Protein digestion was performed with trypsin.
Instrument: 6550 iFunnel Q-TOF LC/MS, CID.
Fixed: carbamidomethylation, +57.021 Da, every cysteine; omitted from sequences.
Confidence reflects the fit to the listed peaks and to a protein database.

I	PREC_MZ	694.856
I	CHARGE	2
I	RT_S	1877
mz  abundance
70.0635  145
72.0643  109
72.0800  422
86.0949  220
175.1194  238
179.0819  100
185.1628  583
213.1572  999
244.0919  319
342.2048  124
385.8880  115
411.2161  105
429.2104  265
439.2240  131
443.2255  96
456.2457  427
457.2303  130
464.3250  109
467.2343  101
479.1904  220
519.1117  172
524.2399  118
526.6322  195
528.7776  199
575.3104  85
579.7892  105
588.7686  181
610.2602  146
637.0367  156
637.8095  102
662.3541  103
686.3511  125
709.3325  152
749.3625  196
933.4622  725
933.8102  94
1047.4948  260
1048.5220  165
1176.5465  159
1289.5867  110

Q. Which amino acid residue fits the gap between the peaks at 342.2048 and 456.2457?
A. The gap is 114.0409, which matches asparagine (N), residue mass 114.0429.

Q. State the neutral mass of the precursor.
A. With 1.00728 as the proton mass, (m/z − 1.00728) × 2 = 1387.697 Da.

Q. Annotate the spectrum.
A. 175.1194 (y1 +R); 575.3104 (y5); 662.3541 (y6 +S); 933.4622 (y9 +PSS); 467.2343 (y9 2+); 1047.4948 (y10 +N); 1176.5465 (y11 +E); 588.7686 (y11 2+); 213.1572 (b2 +VL); 342.2048 (b3 +E); 456.2457 (b4 +N); 439.2240 (b4-NH3); 185.1628 (a2); 686.3511 (p-NH3 2+); 244.0919 (int. EN); 70.0635 (Imm-P); 72.0800 (Imm-V); 86.0949 (Imm-L/I)

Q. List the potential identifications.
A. VLENPSSSSEALR (0.99)

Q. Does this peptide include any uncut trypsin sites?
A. None present.

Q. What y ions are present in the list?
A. y1, y5, y6, y9, y10 and y11.

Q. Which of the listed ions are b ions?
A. b2, b3 and b4.